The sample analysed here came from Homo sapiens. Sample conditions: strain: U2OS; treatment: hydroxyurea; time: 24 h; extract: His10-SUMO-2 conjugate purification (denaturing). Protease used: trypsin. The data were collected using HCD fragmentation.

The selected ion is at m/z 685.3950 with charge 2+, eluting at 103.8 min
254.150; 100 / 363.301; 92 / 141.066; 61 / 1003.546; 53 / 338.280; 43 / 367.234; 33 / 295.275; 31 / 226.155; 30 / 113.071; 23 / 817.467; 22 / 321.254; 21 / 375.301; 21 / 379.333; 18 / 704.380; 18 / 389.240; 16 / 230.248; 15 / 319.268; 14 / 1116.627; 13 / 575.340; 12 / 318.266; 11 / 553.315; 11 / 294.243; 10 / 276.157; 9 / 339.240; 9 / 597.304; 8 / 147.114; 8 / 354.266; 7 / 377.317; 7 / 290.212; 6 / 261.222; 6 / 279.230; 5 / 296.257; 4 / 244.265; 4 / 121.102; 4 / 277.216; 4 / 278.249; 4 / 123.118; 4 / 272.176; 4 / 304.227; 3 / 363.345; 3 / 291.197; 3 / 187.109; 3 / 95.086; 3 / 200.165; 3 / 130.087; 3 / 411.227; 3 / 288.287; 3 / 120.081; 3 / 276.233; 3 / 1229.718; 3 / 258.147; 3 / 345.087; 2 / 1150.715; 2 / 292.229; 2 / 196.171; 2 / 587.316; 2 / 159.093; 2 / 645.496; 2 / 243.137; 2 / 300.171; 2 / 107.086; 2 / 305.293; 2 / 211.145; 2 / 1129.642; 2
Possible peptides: {"(+43.01)-PLIWIESVIEK": "probable, 90%"}
PTMs: carbamylation on the N-terminus
Calculated mass: 1368.7653 Da
Explained intensity: 53%
Bond coverage: 9 of 10
Stretches of unproven order: S7-V8
Fragment assignments:
- a1, 113.071
- y1-17, 130.087
- b1, 141.066
- y1, 147.114
- imm(W), 159.093
- SV internal, 187.109
- a2, 226.155
- b2, 254.150
- y2-18, 258.147
- IW-28 internal, 272.176
- y2, 276.157
- IW internal, 300.171
- a3, 339.240
- b3, 367.234
- y3, 389.240
- b4, 553.315
- y5, 575.340
- y6, 704.380
- y7, 817.467
- y8, 1003.546
- y9, 1116.627
- y10, 1229.718